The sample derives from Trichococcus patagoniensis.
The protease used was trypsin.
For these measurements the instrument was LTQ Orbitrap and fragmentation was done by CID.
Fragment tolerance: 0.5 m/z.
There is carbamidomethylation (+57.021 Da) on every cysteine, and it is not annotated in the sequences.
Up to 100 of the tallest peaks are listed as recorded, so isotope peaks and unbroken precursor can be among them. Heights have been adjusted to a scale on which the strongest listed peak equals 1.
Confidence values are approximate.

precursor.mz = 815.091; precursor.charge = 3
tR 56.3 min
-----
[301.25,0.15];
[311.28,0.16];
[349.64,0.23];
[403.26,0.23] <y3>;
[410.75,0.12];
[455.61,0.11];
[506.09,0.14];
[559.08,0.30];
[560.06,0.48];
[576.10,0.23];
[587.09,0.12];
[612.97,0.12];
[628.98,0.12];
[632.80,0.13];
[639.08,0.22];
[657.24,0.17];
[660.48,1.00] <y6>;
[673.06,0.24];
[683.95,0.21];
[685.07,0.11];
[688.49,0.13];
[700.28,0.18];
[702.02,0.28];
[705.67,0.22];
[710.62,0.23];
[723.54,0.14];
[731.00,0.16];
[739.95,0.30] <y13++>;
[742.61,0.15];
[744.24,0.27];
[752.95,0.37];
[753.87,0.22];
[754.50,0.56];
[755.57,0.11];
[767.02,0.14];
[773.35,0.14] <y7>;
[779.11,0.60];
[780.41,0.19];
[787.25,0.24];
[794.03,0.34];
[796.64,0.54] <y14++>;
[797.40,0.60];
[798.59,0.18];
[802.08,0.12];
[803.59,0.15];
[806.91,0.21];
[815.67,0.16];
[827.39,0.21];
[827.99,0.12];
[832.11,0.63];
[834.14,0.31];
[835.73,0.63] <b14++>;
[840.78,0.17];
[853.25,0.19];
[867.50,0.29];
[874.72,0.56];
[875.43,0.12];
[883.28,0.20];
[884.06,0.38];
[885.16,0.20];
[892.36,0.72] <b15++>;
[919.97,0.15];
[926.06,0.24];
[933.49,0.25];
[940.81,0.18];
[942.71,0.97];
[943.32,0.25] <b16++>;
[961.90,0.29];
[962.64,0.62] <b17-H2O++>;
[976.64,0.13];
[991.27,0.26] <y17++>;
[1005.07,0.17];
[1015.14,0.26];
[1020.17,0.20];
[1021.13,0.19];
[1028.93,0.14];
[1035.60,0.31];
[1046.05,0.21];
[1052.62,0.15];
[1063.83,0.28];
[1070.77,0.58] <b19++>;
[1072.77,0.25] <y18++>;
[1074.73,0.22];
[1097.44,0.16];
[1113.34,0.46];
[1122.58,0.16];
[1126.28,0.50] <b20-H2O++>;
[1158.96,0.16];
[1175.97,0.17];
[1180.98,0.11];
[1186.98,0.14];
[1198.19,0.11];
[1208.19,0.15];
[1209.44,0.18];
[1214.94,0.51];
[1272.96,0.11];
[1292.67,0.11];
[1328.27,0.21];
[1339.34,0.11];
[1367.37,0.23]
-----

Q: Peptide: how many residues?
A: The peptide has 21 residues.

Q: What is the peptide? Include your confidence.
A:
1. SIVYNQFIAYENDILTGVVER 99%

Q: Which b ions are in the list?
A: b14, b15, b16 and b19.

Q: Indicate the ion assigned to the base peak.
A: At m/z 660.48 the ion is y6, which denotes the last 6 residues (TGVVER), charge 1+.